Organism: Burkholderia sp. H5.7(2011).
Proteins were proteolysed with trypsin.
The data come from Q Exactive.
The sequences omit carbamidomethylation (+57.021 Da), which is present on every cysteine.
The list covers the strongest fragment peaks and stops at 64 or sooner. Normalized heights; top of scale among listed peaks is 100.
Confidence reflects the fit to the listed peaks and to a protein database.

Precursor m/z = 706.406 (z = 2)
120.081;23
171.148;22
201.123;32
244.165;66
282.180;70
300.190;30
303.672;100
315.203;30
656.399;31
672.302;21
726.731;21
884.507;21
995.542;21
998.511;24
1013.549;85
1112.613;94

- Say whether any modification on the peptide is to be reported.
  The answer is no.

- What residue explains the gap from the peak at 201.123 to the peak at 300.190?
  The spacing of 99.067 matches valine (V), whose residue mass is 99.068.

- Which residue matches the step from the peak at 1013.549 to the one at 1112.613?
  Observed 99.064, residue mass 99.068, matched to valine (V).

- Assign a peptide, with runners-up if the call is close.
  LSVVEDIVLEAPK, 99%

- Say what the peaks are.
  244.165 y2 +PK | 315.203 y3 +A | 656.399 y6 +VLE | 884.507 y8 +DI | 1013.549 y9 +E | 1112.613 y10 +V | 201.123 b2 +LS | 300.190 b3 +V | 995.542 y9-H2O | 282.180 b3-H2O